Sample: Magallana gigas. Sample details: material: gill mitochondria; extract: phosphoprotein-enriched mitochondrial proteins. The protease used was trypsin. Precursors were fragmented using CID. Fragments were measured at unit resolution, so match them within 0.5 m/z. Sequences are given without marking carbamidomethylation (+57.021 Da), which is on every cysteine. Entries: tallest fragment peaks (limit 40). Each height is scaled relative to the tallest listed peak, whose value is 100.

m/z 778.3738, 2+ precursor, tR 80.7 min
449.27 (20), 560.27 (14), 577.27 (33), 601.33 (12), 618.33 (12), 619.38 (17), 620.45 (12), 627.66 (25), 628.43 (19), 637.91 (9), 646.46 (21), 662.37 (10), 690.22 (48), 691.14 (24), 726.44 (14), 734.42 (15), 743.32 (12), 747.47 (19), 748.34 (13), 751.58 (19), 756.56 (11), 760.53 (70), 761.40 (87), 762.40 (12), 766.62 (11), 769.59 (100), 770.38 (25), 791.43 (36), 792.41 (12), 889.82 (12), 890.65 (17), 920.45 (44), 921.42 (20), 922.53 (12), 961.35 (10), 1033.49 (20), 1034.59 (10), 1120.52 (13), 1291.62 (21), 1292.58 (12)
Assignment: TYGNSLETIQNMGK
Match confidence: confident, 99%
PTMs: none; Monoisotopic mass: 1554.7348 Da; Error: -1.1 ppm; Explained intensity: 52%; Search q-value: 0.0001; Observed mass: 1554.733 Da; Order not shown by the fragments: T1-Y2, G3-N4, N11-K14
Identified fragments:
ion	m/z
precursor-H2O++	769.59
y6	690.22
y8	920.45
y7	791.43
y5	577.27
y6 13C	691.14
y12++	646.46
y12	1291.62
y8 13C	921.42
y9	1033.49
y4	449.27
b6-NH3	619.38
y5-NH3	560.27
y10	1120.52
y7 13C	792.41
b6-H2O	618.33
y12 13C	1292.58
y9 13C	1034.59